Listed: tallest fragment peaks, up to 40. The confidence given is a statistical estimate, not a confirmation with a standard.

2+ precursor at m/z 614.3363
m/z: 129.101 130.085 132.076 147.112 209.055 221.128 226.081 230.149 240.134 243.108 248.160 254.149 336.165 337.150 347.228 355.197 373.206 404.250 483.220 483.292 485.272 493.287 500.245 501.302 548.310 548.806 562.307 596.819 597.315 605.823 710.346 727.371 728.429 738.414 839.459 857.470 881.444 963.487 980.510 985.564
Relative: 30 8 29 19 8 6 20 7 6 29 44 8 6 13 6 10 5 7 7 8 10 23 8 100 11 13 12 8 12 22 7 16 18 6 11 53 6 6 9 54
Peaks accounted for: 147.11 is y(1), 248.16 is y(2), 347.23 is y(3), 404.25 is y(4), 501.30 is y(5), 728.43 is y(7), 857.47 is y(8), 985.56 is y(9), 493.29 is y(9)²⁺, 243.11 is b(2), 500.25 is b(4), 727.37 is b(6), 881.44 is b(8), 980.51 is b(9), 129.10 is y(1)-H2O, 130.09 is y(1)-NH3, 230.15 is y(2)-H2O, 483.29 is y(5)-H2O, 839.46 is y(8)-H2O, 548.31 is y(10)-H2O²⁺, 548.81 is y(10)-NH3²⁺, 226.08 is b(2)-NH3, 483.22 is b(4)-NH3, 710.35 is b(6)-NH3, 963.49 is b(9)-NH3, 605.82 is precursor-NH3²⁺, 254.15 is int. PGV, 355.20 is int. PGVT, 485.27 is int. KENI
Putative peptide: NQKENIPGVTK
Estimated probability: 99%
Monoisotopic mass: 1226.6619 Da
Precursor mass error: -3.1 ppm
Explained intensity: 83%
Cleavages seen: 8 of 10
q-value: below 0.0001
Species: Flavobacterium johnsoniae
Neutral mass: 1226.658 Da
Stretches of unproven order: N1-Q2, N5-I6

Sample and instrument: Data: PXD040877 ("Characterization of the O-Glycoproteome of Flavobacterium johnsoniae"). Sample origin: Flavobacterium johnsoniae UW101. Proteins were proteolysed with trypsin. Instrument: Orbitrap Fusion Lumos.